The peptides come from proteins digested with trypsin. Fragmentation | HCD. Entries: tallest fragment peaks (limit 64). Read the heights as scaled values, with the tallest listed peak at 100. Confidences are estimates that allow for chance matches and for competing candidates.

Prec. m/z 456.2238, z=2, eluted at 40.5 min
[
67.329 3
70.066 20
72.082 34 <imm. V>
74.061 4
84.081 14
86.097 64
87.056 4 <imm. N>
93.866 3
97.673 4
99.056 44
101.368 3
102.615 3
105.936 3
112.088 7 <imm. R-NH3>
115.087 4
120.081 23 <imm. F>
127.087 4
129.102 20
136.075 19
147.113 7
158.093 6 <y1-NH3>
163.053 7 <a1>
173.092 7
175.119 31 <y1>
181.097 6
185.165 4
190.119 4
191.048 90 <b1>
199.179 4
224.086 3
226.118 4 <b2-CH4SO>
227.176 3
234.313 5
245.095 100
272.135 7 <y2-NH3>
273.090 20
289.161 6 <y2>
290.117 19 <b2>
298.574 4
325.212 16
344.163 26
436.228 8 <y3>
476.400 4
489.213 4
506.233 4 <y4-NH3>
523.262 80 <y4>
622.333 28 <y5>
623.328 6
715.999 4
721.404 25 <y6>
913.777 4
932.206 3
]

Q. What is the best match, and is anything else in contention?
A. [Carbamyl]-M[Oxidation]VVSFNR
Reliability: 0.99

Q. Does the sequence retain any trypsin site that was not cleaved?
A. None.

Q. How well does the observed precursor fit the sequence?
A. Expected m/z 456.2238; deviation 0.0 ppm.